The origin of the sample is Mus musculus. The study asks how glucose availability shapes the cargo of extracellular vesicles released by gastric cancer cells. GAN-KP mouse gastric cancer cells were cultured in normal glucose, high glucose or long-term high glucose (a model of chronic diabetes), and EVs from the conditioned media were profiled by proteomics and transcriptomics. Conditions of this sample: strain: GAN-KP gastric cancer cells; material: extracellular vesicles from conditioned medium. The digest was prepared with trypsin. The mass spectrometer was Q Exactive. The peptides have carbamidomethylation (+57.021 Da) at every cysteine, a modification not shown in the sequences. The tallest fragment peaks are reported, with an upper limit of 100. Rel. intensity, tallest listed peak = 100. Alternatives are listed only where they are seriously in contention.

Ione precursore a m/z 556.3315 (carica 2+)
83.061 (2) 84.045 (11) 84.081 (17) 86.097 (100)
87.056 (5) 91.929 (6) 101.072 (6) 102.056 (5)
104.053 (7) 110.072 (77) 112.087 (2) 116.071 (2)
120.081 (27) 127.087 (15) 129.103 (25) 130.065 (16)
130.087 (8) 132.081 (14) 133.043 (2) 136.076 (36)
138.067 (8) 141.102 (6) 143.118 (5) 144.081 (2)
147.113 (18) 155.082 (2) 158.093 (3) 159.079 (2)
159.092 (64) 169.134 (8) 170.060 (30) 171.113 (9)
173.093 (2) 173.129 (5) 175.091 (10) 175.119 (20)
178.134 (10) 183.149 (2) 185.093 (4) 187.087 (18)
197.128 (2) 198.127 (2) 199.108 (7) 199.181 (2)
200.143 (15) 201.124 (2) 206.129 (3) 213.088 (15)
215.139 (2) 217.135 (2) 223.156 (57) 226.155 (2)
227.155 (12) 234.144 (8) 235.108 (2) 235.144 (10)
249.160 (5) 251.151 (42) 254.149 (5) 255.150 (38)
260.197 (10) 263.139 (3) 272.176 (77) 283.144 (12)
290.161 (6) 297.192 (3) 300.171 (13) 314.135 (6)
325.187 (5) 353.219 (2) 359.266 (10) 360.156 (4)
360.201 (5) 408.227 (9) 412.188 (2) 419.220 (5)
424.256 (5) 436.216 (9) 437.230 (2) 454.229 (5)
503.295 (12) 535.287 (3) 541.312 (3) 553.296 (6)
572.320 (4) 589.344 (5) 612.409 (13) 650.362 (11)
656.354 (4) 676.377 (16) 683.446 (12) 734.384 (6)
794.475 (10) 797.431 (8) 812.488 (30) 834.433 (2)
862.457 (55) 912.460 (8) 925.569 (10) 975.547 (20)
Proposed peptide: WIEAGPVVLK
Probability correct: 99%
Mods: none
Formula: C54H86N12O13
Measured neutral mass: 1110.648 Da
Peak identities: immonium L/I (86.097), a2 (272.176), immonium W (159.092), y8 (812.488), y1-H2O (129.103), y1 (147.113), immonium K-NH3 (84.081), y6 (612.409), b2 (300.171), y7 (683.446), immonium E-H2O (84.045), y3 (359.266), y2 (260.197), y9 (925.569), y8-H2O (794.475), y1-NH3 (130.087), int AGPV (325.187), immonium E (102.056), int GPV (254.149), int GPVV (353.219)